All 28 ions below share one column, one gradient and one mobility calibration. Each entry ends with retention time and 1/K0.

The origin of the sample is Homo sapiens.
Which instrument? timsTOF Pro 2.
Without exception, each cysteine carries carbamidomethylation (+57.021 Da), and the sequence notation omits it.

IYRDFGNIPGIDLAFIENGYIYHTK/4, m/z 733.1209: 40.8 min, 1/K0 0.937
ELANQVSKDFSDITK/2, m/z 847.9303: 27.5 min, 1/K0 1.055
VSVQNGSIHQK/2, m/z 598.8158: 7.2 min, 1/K0 0.900
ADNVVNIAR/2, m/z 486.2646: 15.4 min, 1/K0 0.783
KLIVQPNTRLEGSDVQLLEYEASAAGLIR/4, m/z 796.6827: 38.9 min, 1/K0 1.010
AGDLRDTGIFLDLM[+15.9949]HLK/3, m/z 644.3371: 35.2 min, 1/K0 0.893
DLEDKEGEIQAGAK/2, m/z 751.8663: 12.5 min, 1/K0 0.968
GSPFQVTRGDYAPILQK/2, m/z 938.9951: 29.5 min, 1/K0 1.129
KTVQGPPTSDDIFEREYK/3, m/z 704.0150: 20.4 min, 1/K0 0.885
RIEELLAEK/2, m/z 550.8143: 18.2 min, 1/K0 0.846
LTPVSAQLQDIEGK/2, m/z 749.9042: 28.7 min, 1/K0 0.983
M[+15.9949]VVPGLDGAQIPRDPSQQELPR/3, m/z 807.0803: 28.4 min, 1/K0 0.942
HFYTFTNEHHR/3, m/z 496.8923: 11.1 min, 1/K0 0.770
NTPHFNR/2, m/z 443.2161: 7.1 min, 1/K0 0.757
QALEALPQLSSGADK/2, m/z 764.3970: 27.8 min, 1/K0 0.995
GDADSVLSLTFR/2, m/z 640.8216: 35.2 min, 1/K0 0.913
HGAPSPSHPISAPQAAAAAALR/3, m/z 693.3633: 19.1 min, 1/K0 0.879
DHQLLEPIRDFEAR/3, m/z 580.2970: 28.8 min, 1/K0 0.838
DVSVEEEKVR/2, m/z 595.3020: 10.5 min, 1/K0 0.886
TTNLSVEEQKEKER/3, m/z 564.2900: 7.6 min, 1/K0 0.803
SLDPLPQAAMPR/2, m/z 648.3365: 29.1 min, 1/K0 0.901
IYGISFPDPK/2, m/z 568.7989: 32.8 min, 1/K0 0.879
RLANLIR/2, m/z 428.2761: 14.9 min, 1/K0 0.768
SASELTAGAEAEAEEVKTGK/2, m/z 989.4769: 21.8 min, 1/K0 1.196
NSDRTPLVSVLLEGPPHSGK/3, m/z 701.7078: 31.8 min, 1/K0 0.959
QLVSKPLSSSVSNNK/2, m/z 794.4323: 12.0 min, 1/K0 1.054
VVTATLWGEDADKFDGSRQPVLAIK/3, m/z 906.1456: 32.7 min, 1/K0 1.084
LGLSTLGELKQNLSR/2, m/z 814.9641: 32.3 min, 1/K0 1.106